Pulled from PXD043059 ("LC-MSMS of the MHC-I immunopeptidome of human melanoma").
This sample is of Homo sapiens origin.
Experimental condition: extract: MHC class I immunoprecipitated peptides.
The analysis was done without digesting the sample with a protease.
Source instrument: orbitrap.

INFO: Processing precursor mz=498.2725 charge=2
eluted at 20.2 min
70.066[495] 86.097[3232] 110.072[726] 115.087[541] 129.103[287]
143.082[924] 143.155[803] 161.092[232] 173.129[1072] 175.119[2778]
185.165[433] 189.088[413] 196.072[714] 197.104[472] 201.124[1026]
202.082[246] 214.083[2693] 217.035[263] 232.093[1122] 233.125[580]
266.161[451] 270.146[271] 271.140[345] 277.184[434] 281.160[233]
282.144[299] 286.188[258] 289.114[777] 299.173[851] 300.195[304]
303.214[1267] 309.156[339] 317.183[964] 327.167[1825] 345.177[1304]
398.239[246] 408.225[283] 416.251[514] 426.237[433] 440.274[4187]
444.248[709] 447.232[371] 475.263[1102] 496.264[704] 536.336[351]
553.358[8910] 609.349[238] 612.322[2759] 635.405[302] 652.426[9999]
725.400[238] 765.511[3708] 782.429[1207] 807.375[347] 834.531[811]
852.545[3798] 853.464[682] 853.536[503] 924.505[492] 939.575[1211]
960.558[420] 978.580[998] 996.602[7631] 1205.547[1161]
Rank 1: AAAGLHSNVR - confident, 99%
PTMs: none
Elemental formula: C41H70N16O13
Precursor mass error: -0.4 ppm
Cleavages seen: 7 of 9
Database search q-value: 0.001
Order taken from the database: S7-V9
Annotation: immonium L/I at 86.10, y1 at 175.12, y5 at 612.32, y7 at 782.43, y4 at 475.26, b2 at 143.08, immonium H at 110.07, y8 at 853.46, a2 at 115.09, y9 at 924.51, b4 at 271.14, y6 at 725.40
Probably co-isolated: GSSLVIHKR (2+), giving b3 at 232.09, y2 at 303.21, b4 at 345.18, y3 at 440.27, b5 at 444.25, y4 at 553.36, y5 at 652.43, y6 at 765.51, y7 at 852.55, y8 at 939.58